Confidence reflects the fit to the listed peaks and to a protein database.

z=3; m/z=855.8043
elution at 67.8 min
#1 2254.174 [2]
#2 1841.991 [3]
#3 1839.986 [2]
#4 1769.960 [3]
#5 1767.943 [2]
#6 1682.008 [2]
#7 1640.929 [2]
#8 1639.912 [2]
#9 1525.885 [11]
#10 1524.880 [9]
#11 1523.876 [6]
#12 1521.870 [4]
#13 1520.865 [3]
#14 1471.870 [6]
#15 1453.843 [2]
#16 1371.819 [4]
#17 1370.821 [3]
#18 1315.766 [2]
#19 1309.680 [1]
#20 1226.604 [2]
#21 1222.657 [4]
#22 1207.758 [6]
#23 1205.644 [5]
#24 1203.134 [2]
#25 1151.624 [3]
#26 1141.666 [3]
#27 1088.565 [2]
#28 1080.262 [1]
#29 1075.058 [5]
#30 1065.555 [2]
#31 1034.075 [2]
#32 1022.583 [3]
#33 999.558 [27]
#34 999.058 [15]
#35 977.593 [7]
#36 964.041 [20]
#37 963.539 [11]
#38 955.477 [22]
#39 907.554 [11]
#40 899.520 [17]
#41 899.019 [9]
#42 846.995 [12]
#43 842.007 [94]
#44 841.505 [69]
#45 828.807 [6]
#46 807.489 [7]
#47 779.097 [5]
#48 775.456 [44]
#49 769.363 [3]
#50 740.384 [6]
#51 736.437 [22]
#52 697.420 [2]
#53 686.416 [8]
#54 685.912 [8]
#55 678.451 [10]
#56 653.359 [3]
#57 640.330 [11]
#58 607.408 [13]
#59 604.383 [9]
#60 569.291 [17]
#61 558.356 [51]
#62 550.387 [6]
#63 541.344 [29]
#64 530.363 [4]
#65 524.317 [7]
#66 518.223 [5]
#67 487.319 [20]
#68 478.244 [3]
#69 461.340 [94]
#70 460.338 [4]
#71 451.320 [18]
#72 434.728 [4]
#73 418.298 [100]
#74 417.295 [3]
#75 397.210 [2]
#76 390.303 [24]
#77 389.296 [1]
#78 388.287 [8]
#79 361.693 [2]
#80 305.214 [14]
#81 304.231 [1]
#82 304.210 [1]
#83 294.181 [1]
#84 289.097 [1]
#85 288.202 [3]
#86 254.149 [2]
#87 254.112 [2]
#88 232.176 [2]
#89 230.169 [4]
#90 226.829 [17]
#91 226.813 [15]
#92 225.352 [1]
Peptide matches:
1) (+304.21)-IC(+47.98)AEDPITYK(+304.21)PHPGVIR [probable]
Error: -0.3 ppm
Cleavages seen: 11 of 16
Protein: Pyruvate carboxylase (Bd3861, Q6MGR3)
Assignments: 288.20: y2 | 541.34: y5 | 775.46: y7 | 1207.76: y8 | 604.38: y8^2 | 1370.82: y9 | 685.91: y9^2 | 1471.87: y10 | 736.44: y10^2 | 1682.01: y12 | 841.51: y12^2 | 899.02: y13^2 | 963.54: y14^2 | 999.06: y15^2 | 418.30: b1 | 569.29: b2 | 640.33: b3 | 769.36: b4 | 524.32: y5-NH3 | 1065.56: y16-H2O^2 | 390.30: a1 | 254.15: internal-PGV | 697.42: internal-TYK(+304.21) | 907.55: internal-PITYK(+304.21) | 305.21: intact tag | 686.42: y9^2 M+1 | 842.01: y12^2 M+1 | 899.52: y13^2 M+1 | 964.04: y14^2 M+1 | 999.56: y15^2 M+1 | 1371.82: y9 M+1

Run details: Protease used: trypsin. MS used: Orbitrap Fusion Lumos.